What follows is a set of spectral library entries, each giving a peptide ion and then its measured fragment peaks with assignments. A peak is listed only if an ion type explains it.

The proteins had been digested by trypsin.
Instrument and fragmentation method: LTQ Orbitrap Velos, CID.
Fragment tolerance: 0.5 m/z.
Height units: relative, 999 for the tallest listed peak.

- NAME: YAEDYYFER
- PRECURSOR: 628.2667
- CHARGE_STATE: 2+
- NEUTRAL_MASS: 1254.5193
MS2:
207.03 : 163 "a2"
235.01 : 221 "b2"
304.11 : 78 "y2"
364.14 : 78 "b3"
451.26 : 277 "y3"
452.19 : 46 "y3 13C"
479.12 : 176 "b4"
480.16 : 37 "b4 13C"
511.27 : 69 "y7++"
596.31 : 45 "y4-H2O"
614.30 : 589 "y4"
615.30 : 116 "y4 13C"
619.42 : 332 "precursor-H2O++"
642.21 : 103 "b5"
777.40 : 359 "y5"
778.38 : 116 "y5 13C"
805.26 : 133 "b6"
892.42 : 459 "y6"
893.39 : 116 "y6 13C"
952.34 : 51 "b7"
1003.49 : 64 "y7-H2O"
1021.43 : 999 "y7"
1022.46 : 308 "y7 13C"
1092.51 : 133 "y8"
1093.56 : 59 "y8 13C"
Match probability: 99%

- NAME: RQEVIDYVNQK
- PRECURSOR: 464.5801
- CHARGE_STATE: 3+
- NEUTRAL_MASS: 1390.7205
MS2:
326.25 : 412 "y5++"
383.59 : 510 "y6++"
389.26 : 694 "y3"
397.16 : 421 "b3-NH3"
414.27 : 159 "b3"
440.33 : 399 "y7++"
488.29 : 567 "y4"
502.41 : 448 "b8++"
513.34 : 999 "b4"
514.26 : 197 "b4 13C"
626.39 : 349 "b5"
651.45 : 483 "y5"
741.49 : 253 "b6"
766.47 : 716 "y6"
Match probability: 99%

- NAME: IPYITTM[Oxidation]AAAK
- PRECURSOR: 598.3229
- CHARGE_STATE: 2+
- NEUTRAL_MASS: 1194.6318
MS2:
211.08 : 25 "b2"
374.17 : 97 "b3"
375.26 : 11 "b3 13C"
459.25 : 39 "a4"
484.40 : 23 "y9-H2O++"
487.30 : 38 "b4"
493.40 : 46 "y9++"
541.94 : 999 "y10++"
589.49 : 68 "precursor-H2O++"
608.33 : 37 "y6"
709.37 : 291 "y7"
710.44 : 67 "y7 13C"
822.49 : 185 "y8"
823.46 : 61 "y8 13C"
985.55 : 197 "y9"
986.52 : 80 "y9 13C"
1049.53 : 21 "b10"
1082.58 : 37 "y10"
1083.68 : 13 "y10 13C"
Match probability: 99%

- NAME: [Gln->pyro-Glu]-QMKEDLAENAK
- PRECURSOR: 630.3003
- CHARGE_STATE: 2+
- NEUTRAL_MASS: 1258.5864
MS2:
315.12 : 73 "y3-NH3"
332.17 : 198 "y3"
371.10 : 116 "b3"
443.27 : 70 "y4-H2O"
461.21 : 244 "y4"
472.15 : 54 "a4"
482.23 : 342 "b4-H2O"
483.34 : 96 "b4-H2O 13C"
500.34 : 424 "b4"
501.31 : 117 "b4 13C"
509.40 : 527 "y9++"
515.26 : 48 "y5-NH3"
532.25 : 660 "y5"
533.27 : 120 "y5 13C"
557.49 : 92 "b10++"
597.29 : 107 "b5-H2O"
615.27 : 555 "b5"
616.28 : 164 "b5 13C"
621.57 : 938 "precursor-H2O++"
645.39 : 546 "y6"
646.40 : 148 "y6 13C"
710.35 : 84 "b6-H2O"
728.35 : 167 "b6"
729.42 : 62 "b6 13C"
760.44 : 999 "y7"
761.45 : 314 "y7 13C"
799.47 : 162 "b7"
871.54 : 145 "y8-H2O"
889.47 : 769 "y8"
890.44 : 340 "y8 13C"
928.47 : 114 "b8"
1042.50 : 90 "b9"
1096.51 : 77 "b10-NH3"
1113.62 : 76 "b10"
1114.70 : 53 "b10 13C"
1131.56 : 55 "y10-NH3"
Match probability: 99%

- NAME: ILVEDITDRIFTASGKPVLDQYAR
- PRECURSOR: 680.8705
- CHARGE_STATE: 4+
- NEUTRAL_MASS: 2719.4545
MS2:
528.55 : 31 "b9++"
574.14 : 43 "y10++"
584.98 : 39 "b10++"
617.55 : 63 "y11++"
703.65 : 129 "y13++"
709.09 : 22 "b12++"
718.09 : 46 "y19+++"
756.36 : 102 "y20+++"
777.17 : 121 "y14++"
788.12 : 44 "b14++"
799.46 : 262 "y21+++"
832.51 : 999 "y22+++"
870.21 : 113 "y23+++"
961.60 : 33 "y8"
962.61 : 16 "y8 13C"
Match probability: 99%

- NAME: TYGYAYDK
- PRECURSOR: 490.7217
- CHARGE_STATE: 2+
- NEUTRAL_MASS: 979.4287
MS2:
237.04 : 379 "a2"
265.03 : 194 "b2"
425.12 : 18 "y3"
440.30 : 31 "y7++"
481.53 : 198 "precursor-H2O++"
659.32 : 34 "y5"
716.31 : 999 "y6"
717.30 : 178 "y6 13C"
Match probability: 99%